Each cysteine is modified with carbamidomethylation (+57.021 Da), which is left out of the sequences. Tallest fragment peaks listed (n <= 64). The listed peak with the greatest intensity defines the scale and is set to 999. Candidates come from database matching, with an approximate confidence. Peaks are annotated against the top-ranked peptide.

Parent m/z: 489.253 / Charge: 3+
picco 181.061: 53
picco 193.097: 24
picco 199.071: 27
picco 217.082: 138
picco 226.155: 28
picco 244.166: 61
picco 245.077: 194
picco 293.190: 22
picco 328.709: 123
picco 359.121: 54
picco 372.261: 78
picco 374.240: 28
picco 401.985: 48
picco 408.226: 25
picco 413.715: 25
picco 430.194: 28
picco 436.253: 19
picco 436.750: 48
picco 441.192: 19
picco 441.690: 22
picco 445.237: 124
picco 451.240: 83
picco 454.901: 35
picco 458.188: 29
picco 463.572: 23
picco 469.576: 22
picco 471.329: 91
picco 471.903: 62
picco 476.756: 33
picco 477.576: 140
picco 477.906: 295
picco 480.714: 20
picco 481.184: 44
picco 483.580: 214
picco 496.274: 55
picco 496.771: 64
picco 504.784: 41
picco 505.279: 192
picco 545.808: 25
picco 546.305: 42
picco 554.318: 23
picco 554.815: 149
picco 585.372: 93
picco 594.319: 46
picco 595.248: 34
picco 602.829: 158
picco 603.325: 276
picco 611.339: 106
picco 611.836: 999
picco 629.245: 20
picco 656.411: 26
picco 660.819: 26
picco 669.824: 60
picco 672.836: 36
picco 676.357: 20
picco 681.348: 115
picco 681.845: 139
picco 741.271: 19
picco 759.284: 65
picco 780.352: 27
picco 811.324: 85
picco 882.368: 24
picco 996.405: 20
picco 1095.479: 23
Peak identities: 217.082 = a2 | 226.155 = y2-H2O | 244.166 = y2 | 245.077 = b2 | 293.190 = y5^2 | 328.709 = y6^2 | 359.121 = b3 | 372.261 = y3 | 430.194 = a4 | 436.253 = y8^2 | 441.192 = b8^2 | 458.188 = b4 | 471.329 = y4 | 483.580 = precursor-NH3^3 | 496.274 = y9-NH3^2 | 496.771 = y9-NH3^2 13C | 504.784 = y9^2 | 545.808 = y10-NH3^2 | 554.318 = y10^2 | 585.372 = y5 | 595.248 = b5 | 602.829 = y11-NH3^2 | 611.339 = y11^2 | 656.411 = y6
Top hit: DENVHTNANVKPK, confident, 99%
Mods: none
Elemental formula: C61H100N20O22
Calculated monoisotopic mass: 1464.7321 Da
Bond coverage: 9 of 12
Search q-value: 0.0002
Protein match: Pyruvate carboxylase (pycA, A0A0H3JRU9)
Residues: 1059-1071
Organism: Staphylococcus aureus
Measured neutral mass: 1464.737 Da
Residues whose order the peaks leave open: D1-E2, T6-N7, P12-K13

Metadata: Taxon: Staphylococcus aureus. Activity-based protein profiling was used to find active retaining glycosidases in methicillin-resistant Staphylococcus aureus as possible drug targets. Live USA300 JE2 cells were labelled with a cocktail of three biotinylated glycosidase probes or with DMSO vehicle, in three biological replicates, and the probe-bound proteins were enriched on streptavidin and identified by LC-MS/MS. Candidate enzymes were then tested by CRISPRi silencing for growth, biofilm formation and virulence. The digestion used trypsin. Fragmentation by CID; spectra measured on LTQ Orbitrap.